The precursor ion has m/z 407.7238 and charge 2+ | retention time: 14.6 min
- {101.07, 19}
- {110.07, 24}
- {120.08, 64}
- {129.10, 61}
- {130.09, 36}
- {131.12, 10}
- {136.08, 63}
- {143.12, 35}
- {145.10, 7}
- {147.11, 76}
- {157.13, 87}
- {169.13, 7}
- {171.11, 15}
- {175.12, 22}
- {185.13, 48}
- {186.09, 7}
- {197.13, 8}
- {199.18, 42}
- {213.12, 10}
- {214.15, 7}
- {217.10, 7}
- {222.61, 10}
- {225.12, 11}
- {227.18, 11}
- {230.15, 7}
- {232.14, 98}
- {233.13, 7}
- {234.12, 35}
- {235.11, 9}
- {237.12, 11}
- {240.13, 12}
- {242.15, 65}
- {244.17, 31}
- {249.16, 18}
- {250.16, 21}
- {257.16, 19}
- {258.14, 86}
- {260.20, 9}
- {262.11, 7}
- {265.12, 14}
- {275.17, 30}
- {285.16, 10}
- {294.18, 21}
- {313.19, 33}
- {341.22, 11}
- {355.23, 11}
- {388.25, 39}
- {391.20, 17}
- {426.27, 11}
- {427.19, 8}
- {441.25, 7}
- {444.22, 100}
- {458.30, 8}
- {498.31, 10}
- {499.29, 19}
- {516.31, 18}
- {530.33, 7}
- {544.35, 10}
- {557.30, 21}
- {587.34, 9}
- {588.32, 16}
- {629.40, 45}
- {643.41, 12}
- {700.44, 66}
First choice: SGLIPDGR (fairly high, 95%)
Modifications: none
Molecular formula: C34H59N11O12
Calculated mass: 813.4345 Da
Precursor error: -1.7 ppm
Bond coverage: 4 of 7
Species: Saccharomyces cerevisiae
Measured neutral mass: 813.433 Da
Peptide ends: one end was not made by the enzyme
Order not shown by the fragments: S1-L3, P5-D6
Marked peaks:
y1	175.12
y4^2	222.61
a3	230.15
y2	232.14
b3-H2O	240.13
b3	258.14
y4-NH3	427.19
y4	444.22
y5	557.30

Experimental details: Sample source (organism): Saccharomyces cerevisiae. Experimental condition: material: affinity-purified protein complexes from cell lysate; medium: YPD rich medium; time: grown to OD600 1.0; extract: anti-FLAG or IgG bead affinity purification, on-bead trypsin digest. The protein sample was treated with trypsin for digestion. Peptides were fragmented with HCD and the spectra were recorded on Q Exactive HF.